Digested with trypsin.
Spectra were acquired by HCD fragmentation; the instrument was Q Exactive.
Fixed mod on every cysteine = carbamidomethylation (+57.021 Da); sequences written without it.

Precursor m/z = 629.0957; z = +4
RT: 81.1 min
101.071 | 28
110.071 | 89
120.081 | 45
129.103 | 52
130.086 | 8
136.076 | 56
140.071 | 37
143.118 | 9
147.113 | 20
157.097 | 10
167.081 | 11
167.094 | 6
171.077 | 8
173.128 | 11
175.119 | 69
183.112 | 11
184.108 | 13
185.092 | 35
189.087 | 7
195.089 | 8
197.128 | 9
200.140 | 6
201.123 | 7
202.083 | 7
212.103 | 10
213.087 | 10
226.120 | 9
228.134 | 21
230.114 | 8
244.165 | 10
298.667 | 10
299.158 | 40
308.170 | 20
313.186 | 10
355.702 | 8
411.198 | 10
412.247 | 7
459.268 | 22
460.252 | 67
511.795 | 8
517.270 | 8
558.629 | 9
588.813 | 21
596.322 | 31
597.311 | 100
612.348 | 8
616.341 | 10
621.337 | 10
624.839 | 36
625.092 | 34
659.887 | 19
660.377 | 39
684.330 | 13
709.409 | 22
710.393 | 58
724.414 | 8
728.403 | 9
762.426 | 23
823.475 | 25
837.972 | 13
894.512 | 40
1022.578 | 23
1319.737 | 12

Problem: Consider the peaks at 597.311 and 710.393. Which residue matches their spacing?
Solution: It works out to 113.082, which fits leucine or isoleucine (L/I) (residue mass 113.084).

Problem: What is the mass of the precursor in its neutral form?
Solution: Applying (m/z − 1.00728) × 4 yields 2512.354 Da.

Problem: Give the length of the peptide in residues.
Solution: It contains 23 residues.

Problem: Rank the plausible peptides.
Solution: QTTSNLGHLNKPSIQALIHGLN(deam)R (fairly confident)

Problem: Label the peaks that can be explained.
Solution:
mz,ion
597.31,y5
110.07,imm(H)
175.12,y1
460.25,y4
710.39,y6
894.51,y8
299.16,y5 2+
660.38,y12 2+
624.84,parent-NH3 4+
185.09,internal PS
625.09,parent-NH3 4+ isotope
101.07,a1
823.48,y7
1022.58,y9
228.13,internal NL
588.81,b11-H2O 2+
308.17,internal LGH
684.33,b7-H2O
837.97,y15 2+
1319.74,y12
183.11,internal SI-H2O
167.08,internal PS-H2O
173.13,internal SI-CO
411.20,b8-H2O 2+
313.19,internal KPS
213.09,b2-NH3
157.10,internal PS-CO
212.10,b2-H2O
728.40,y20 3+
511.80,y9 2+
355.70,y6 2+
724.41,y13 2+
230.11,b2
195.09,internal GH
171.08,internal TS-H2O
412.25,y7 2+
202.08,internal SN
189.09,internal TS
201.12,internal SI
200.14,internal NL-CO
167.09,internal GH-CO

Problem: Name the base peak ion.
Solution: The signal at m/z 597.311 corresponds to y5, namely the last 5 residues (HGLNR), charge 1+.

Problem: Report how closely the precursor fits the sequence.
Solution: The calculated m/z is 629.0950, so the error is +1.1 ppm.

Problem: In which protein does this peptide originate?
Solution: 26S proteasome non-ATPase regulatory subunit 14 (PSMD14, O00487), residues 176 to 198.